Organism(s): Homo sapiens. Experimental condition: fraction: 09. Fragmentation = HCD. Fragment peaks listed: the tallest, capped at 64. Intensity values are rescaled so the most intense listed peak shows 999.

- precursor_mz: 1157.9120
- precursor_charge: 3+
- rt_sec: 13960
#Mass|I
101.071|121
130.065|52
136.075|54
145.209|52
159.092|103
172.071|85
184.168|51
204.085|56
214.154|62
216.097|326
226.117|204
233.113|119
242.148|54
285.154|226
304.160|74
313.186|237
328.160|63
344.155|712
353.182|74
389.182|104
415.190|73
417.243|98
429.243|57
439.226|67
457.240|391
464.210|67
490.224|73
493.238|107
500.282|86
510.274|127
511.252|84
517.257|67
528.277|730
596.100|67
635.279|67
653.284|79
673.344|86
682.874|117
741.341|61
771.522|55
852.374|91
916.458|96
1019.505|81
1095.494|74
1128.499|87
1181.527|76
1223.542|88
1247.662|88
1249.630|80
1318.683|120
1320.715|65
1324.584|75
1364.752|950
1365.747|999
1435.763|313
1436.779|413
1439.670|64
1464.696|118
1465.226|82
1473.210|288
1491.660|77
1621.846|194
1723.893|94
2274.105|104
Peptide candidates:
* SQQLAPQYTYAQGGQQTWAPERPLVGVNGLDV 90%
Mods: none | Cleavages seen: 11 of 31 | Protein match: Filamin-A (FLNA, P21333) | Measured neutral mass: 3470.714 Da | Order not fixed by the main ion series: S1-Q2, P6-Y8, T9-T17, P20-V25, G26-V27, N28-L30, D31-V32
Labelled peaks:
| m/z | ion |
|---|---|
| 1365.747 | y13 isotope |
| 1364.752 | y13 |
| 528.277 | b5 |
| 344.155 | b3 |
| 457.240 | b4 |
| 216.097 | b2 |
| 1435.763 | y14 |
| 313.186 | int. QLA |
| 285.154 | int. NGL |
| 226.117 | int. PQ |
| 1621.846 | y15 |
| 510.274 | b5-H2O |
| 101.071 | immonium Q |
| 233.113 | y2 |
| 682.874 | y13++ |
| 389.182 | int. PQY |
| 159.092 | immonium W |
| 916.458 | b8 |
| 673.344 | y7 |
| 500.282 | a5 |
| 172.071 | int. NG |
| 511.252 | b5-NH3 |
| 490.224 | int. PQYT |
| 415.190 | int. GQQT |
| 439.226 | b4-H2O |
| 464.210 | int. TYAQ |
| 517.257 | y5 |
| 328.160 | int. GVNG |
| 214.154 | int. QL-CO |
| 429.243 | a4 |
| 242.148 | int. QL |
| 136.075 | immonium Y |